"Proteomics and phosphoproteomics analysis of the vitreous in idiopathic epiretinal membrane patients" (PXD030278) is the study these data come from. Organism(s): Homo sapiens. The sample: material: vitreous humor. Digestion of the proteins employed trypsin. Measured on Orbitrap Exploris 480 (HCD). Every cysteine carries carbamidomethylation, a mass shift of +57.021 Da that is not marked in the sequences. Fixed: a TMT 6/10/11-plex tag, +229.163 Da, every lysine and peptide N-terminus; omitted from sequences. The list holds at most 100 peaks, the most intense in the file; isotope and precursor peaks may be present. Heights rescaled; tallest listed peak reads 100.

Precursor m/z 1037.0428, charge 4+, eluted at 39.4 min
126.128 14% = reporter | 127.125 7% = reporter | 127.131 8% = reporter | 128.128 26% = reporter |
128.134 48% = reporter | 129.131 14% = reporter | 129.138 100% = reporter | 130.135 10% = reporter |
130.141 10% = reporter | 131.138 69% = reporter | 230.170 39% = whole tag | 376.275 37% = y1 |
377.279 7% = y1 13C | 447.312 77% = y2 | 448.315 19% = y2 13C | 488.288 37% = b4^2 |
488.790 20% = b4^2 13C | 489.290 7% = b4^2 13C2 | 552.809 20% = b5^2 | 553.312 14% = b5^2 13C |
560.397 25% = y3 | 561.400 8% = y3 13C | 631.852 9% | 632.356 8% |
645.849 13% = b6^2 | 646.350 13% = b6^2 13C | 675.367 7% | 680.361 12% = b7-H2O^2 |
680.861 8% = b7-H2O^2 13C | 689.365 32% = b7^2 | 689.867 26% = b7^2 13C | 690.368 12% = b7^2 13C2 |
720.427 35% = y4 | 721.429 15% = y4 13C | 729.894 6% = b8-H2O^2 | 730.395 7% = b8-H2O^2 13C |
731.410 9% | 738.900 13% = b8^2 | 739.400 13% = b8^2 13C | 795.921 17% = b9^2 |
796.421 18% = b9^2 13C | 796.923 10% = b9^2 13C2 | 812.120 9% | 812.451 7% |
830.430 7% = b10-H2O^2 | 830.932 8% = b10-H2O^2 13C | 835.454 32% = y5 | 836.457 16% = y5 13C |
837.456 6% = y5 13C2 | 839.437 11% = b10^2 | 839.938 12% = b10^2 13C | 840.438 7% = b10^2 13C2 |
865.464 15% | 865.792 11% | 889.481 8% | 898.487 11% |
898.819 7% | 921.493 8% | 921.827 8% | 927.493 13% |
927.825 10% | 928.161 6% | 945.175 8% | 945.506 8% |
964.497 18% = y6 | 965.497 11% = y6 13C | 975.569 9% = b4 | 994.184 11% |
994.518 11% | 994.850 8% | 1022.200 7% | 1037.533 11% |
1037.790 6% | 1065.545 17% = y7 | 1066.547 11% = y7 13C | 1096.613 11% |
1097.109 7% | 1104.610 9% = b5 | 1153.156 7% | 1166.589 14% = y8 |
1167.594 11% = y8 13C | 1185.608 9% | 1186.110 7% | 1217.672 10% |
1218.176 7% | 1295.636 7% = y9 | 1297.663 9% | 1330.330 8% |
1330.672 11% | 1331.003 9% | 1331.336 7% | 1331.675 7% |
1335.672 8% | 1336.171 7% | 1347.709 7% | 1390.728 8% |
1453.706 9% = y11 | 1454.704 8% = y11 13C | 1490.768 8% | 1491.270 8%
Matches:
1. LKCDEWSVNSVGKIECVSAETTEDCIAK [0.99]
PTMs: only the fixed ones
Calculated monoisotopic mass: 4144.1302 Da
Cleavages seen: 17 of 27
Measured neutral mass: 4144.142 Da
Order not fixed by the main ion series: L1-D4, V11-V17, S18-A19